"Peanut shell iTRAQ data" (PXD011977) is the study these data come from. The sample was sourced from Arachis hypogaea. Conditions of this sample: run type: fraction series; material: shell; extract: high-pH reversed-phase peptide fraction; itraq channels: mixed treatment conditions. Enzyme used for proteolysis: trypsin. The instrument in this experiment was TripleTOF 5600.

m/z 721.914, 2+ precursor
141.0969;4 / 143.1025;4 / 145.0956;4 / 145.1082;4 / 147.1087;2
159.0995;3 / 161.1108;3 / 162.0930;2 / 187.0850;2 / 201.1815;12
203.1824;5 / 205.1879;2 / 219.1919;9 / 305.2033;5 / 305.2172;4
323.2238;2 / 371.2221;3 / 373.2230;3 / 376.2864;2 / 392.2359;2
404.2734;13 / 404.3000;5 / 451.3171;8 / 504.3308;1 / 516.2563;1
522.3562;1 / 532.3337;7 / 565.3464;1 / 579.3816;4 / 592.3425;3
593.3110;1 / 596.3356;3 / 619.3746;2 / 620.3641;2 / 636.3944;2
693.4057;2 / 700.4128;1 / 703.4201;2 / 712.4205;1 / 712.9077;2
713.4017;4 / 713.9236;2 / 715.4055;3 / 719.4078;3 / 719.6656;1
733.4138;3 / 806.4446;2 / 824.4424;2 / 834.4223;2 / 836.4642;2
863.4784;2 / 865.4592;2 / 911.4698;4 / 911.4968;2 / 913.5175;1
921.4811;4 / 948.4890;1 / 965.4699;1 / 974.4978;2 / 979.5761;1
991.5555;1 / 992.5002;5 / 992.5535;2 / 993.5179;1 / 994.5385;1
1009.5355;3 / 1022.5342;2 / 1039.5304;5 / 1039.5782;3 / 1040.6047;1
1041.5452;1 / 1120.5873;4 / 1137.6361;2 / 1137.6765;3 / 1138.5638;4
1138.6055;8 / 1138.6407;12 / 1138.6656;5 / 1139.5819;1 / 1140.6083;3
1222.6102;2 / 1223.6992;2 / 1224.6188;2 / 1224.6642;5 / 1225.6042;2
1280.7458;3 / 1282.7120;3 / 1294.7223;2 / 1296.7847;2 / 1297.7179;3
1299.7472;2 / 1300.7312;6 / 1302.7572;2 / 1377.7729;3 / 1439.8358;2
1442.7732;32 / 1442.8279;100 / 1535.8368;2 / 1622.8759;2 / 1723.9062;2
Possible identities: {"[+304.2054]-VQSNMGAK[+304.2054]": "99%"}
Chemical formula: C47[13C]14H107N17[15N]2O18S | Calculated mass: 1441.8173 Da | Backbone bonds with an ion: 7 of 7 | Precursor neutral mass: 1441.813 Da | Order not shown by the fragments: none
Peak identities: prec (1442.8279), b1 (404.2734), y1 (451.3171), b2 (532.3337), b7 (992.5002), y7 (1039.5304), y3 (579.3816), b6 (921.4811), prec-NH3(2+) (713.4017), b4 (733.4138), b4-H2O (715.4055), a1 (376.2864), y7-NH3 (1022.5342), y6 (911.4968), prec-H2O(2+) (712.9077), b3 (619.3746), b7-H2O (974.4978), y2 (522.3562)